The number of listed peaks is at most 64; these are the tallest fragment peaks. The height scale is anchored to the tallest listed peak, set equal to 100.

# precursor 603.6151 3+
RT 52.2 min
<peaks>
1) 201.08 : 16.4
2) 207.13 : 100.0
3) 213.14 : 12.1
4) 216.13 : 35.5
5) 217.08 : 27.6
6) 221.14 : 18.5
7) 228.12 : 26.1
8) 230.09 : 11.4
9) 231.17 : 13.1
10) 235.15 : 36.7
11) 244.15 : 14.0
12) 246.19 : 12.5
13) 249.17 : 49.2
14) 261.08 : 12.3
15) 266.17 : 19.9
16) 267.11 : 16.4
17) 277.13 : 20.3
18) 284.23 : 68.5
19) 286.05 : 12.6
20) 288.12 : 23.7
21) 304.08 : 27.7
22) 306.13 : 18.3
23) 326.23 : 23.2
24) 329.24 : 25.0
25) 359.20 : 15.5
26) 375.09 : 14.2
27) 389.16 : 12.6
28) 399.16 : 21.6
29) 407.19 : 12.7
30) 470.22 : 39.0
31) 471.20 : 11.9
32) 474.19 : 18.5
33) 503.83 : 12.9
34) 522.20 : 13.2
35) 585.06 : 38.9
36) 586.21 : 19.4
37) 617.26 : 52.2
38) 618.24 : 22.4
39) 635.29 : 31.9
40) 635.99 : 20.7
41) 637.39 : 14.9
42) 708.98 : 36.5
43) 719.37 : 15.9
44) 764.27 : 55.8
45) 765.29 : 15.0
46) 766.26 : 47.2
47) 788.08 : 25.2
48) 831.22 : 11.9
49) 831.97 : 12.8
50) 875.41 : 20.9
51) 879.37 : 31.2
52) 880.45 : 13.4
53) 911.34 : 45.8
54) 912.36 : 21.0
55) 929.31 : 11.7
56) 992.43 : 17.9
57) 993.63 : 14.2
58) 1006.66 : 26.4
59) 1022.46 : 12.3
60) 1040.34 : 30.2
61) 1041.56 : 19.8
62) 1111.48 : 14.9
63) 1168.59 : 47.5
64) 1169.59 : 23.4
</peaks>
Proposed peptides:
* FSSAFTGAEFFFADHK (confidence 99%)
Elemental formula: C87H113N19O24
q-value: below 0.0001
Protein's organism: Bacillus subtilis
Residues whose order the peaks leave open: F1-S2, S3-A4, H15-K16
Fragment ions:
<peaks>
1) 201.08 : 16.4 none
2) 207.13 : 100.0 a2
3) 213.14 : 12.1 none
4) 216.13 : 35.5 none
5) 217.08 : 27.6 none
6) 221.14 : 18.5 none
7) 228.12 : 26.1 none
8) 230.09 : 11.4 none
9) 231.17 : 13.1 none
10) 235.15 : 36.7 b2
11) 244.15 : 14.0 none
12) 246.19 : 12.5 none
13) 249.17 : 49.2 none
14) 261.08 : 12.3 none
15) 266.17 : 19.9 y2-H2O
16) 267.11 : 16.4 none
17) 277.13 : 20.3 none
18) 284.23 : 68.5 y2
19) 286.05 : 12.6 none
20) 288.12 : 23.7 none
21) 304.08 : 27.7 b3-H2O
22) 306.13 : 18.3 none
23) 326.23 : 23.2 none
24) 329.24 : 25.0 none
25) 359.20 : 15.5 none
26) 375.09 : 14.2 b4-H2O
27) 389.16 : 12.6 none
28) 399.16 : 21.6 y3
29) 407.19 : 12.7 none
30) 470.22 : 39.0 y4
31) 471.20 : 11.9 y4 isotope
32) 474.19 : 18.5 none
33) 503.83 : 12.9 none
34) 522.20 : 13.2 b5-H2O
35) 585.06 : 38.9 y10 2+
36) 586.21 : 19.4 none
37) 617.26 : 52.2 y5
38) 618.24 : 22.4 y5 isotope
39) 635.29 : 31.9 y11 2+
40) 635.99 : 20.7 none
41) 637.39 : 14.9 none
42) 708.98 : 36.5 y12 2+
43) 719.37 : 15.9 none
44) 764.27 : 55.8 y6
45) 765.29 : 15.0 y6 isotope
46) 766.26 : 47.2 none
47) 788.08 : 25.2 y14 2+
48) 831.22 : 11.9 none
49) 831.97 : 12.8 none
50) 875.41 : 20.9 none
51) 879.37 : 31.2 none
52) 880.45 : 13.4 none
53) 911.34 : 45.8 y7
54) 912.36 : 21.0 y7 isotope
55) 929.31 : 11.7 none
56) 992.43 : 17.9 none
57) 993.63 : 14.2 none
58) 1006.66 : 26.4 none
59) 1022.46 : 12.3 none
60) 1040.34 : 30.2 y8
61) 1041.56 : 19.8 none
62) 1111.48 : 14.9 y9
63) 1168.59 : 47.5 y10
64) 1169.59 : 23.4 y10 isotope
</peaks>

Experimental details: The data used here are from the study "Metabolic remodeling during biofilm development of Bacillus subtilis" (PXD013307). Sampled organism(s): Bacillus subtilis subsp. subtilis NCIB 3610 = ATCC 6051 = DSM 10. The sample: strain: NCIB 3610; material: pellicle biofilm cells; time: 28 h. Cleaved with trypsin. Fragmentation = HCD. The fragment scans are low resolution (about ±0.5 m/z).